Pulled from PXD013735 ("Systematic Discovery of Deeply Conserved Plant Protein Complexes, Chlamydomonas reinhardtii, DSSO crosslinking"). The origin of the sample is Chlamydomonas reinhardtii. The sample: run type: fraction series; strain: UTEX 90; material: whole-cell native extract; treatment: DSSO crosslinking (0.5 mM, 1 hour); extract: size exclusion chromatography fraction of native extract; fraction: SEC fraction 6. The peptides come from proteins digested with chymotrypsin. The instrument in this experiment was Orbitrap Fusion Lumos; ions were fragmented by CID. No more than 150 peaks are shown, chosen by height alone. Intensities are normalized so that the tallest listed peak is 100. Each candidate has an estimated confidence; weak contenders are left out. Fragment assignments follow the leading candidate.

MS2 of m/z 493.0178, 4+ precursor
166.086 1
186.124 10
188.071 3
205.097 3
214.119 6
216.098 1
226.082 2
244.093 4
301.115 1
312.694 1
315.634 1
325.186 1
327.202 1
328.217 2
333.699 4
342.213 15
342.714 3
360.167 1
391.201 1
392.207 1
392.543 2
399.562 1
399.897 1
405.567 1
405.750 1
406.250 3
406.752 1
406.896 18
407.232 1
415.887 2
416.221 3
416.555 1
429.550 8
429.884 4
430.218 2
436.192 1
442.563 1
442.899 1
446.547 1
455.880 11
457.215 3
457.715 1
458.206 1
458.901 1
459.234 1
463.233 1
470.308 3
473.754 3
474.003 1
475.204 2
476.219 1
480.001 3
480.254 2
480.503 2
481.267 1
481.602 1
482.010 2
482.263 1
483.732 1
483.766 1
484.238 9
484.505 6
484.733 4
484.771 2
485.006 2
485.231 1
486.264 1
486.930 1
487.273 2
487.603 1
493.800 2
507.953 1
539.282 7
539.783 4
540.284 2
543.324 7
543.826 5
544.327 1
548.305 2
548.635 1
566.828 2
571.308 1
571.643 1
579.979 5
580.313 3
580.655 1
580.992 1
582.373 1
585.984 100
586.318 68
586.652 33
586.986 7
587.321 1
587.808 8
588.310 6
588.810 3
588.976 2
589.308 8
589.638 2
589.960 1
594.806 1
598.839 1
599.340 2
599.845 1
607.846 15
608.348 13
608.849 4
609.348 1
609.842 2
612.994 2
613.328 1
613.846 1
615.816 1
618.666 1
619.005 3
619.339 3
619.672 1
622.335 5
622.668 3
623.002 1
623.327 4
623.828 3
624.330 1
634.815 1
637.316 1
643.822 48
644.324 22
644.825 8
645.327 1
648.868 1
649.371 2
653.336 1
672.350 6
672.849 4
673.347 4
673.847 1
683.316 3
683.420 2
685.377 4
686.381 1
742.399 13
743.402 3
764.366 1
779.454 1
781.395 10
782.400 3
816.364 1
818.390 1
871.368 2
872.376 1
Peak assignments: 166.086 y1 +F, 643.822 y13^2+, 429.550 y13^3+, 463.233 y14^3+ +T, 585.984 y17^3+ +LRV, 619.005 y18^3+ +V, 214.119 b2 +NV, 327.202 b3 +L, 582.373 b5 +RV, 683.420 b6 +T, 342.213 b6^2+, 392.207 y7-17^2+, 634.815 y13-18^2+, 333.699 b6-17^2+, 186.124 a2, 205.097 GF internal, 470.308 LRVT internal, 342.714 b6^2+ isotope, 429.884 y13^3+ isotope, 430.218 y13^3+ 2nd isotope, 586.318 y17^3+ isotope, 586.652 y17^3+ 2nd isotope, 586.986 y17^3+ 3rd isotope, 619.339 y18^3+ isotope, 619.672 y18^3+ 2nd isotope, 644.324 y13^2+ isotope, 644.825 y13^2+ 2nd isotope, 645.327 y13^2+ 3rd isotope
Top hit: NVLRVTPSGSSAKKGFSSF
Conf.: good
Chemical formula: C87H141N25O27
Precursor error: -0.4 ppm
Intensity explained: 52%
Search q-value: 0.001
Protein match: Small ribosomal subunit protein uS17 N-terminal domain-containing protein (CHLRE_12g514500v5, A8JHC3)
Taxon: Chlamydomonas reinhardtii
Measured neutral mass: 1968.042 Da
Residues whose order the peaks leave open: R4-V5, P7-S18